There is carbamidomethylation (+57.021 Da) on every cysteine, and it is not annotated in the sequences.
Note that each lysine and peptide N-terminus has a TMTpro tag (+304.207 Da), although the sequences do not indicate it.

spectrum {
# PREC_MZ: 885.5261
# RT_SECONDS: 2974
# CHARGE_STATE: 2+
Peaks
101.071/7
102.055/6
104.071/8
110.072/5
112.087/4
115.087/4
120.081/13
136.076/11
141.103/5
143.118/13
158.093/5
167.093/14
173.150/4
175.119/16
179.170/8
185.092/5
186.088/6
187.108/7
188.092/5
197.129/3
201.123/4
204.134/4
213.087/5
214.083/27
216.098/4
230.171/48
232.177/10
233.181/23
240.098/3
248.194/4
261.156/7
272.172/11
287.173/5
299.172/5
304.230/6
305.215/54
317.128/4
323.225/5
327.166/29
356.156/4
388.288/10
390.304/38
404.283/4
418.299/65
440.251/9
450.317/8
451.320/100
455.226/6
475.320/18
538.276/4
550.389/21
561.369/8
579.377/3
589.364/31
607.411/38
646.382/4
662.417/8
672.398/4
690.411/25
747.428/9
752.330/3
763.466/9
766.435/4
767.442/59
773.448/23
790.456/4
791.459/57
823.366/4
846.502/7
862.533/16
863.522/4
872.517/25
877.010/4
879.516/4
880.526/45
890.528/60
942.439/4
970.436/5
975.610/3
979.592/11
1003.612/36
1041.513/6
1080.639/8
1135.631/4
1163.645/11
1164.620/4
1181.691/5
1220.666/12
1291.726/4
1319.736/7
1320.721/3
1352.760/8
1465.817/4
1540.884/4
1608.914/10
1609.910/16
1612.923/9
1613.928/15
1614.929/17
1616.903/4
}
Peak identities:
  201.123 internal TV
  216.098 internal NT
  305.215 cleaved tag
  317.128 internal CGV
  390.304 a1
  418.299 b1
  451.320 y1
  475.320 b2
  550.389 y2
  561.369 a3
  589.364 b3
  607.411 y3
  662.417 a4
  672.398 b4-H2O
  690.411 b4
  763.466 a5
  767.442 y4
  773.448 b5-H2O
  791.459 b5
  862.533 a6
  872.517 b6-H2O
  877.010 parent-NH3^2
  880.526 y5
  890.528 b6
  975.610 a7
  979.592 y6
  1003.612 b7
  1080.639 y7
  1163.645 b8
  1181.691 y8
  1220.666 b9
  1319.736 b10
  1352.760 y10
Likeliest peptide: LGNTTVICGVK (0.99)
Precursor mass error: +0.6 ppm | Protein: Exosome complex component RRP43 (EXOSC8, Q96B26) | Species: Homo sapiens | Order taken from the database: none

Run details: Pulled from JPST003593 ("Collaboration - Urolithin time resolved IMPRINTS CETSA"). In terms of species, the sample is from Homo sapiens. Conditions of this sample: strain: HEK293; material: cells; fraction: 18. Protease for the digest: trypsin. For these measurements the instrument was Q Exactive and fragmentation was done by HCD.